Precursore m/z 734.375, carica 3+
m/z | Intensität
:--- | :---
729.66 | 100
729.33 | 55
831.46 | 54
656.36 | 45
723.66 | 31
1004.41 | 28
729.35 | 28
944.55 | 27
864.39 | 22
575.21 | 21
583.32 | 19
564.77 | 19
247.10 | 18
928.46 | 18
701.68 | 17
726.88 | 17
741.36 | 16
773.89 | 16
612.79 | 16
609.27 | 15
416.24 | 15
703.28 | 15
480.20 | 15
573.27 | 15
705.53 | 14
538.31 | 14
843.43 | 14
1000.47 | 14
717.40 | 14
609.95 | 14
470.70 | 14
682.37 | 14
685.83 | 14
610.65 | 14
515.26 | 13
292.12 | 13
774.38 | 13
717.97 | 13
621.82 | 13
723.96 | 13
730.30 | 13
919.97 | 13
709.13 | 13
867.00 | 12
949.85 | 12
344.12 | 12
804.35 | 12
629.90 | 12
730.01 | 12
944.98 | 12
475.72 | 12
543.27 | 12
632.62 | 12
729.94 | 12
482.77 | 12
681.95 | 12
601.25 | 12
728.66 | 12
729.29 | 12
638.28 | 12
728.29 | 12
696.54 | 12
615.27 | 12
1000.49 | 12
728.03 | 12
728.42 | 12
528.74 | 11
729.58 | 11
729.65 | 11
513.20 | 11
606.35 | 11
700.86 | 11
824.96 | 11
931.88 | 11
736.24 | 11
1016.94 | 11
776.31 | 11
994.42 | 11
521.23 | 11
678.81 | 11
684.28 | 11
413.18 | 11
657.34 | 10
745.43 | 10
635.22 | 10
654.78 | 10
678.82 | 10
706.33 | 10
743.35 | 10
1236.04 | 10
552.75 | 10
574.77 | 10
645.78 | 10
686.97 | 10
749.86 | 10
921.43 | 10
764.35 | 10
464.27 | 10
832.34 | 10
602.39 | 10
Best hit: GIKEDLPMDEEINDIQLTK [90%]
Mods: none | Elemental formula: C94H157N23O35S | Matched intensity: 13% | Backbone bonds with an ion: 5 of 18 | Organism: Candidatus Lokiarchaeum
Annotation:
y(7)^2: 416.24
y(8)-NH3^2: 464.27
b(10)^2: 564.77
y(5): 602.39
b(6): 656.36
b(12)^2: 685.83
y(7): 831.46
y(8): 944.55

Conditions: Organism of origin: Candidatus Lokiarchaeum ossiferum. The protease used was trypsin. Acquisition was done on timsTOF HT.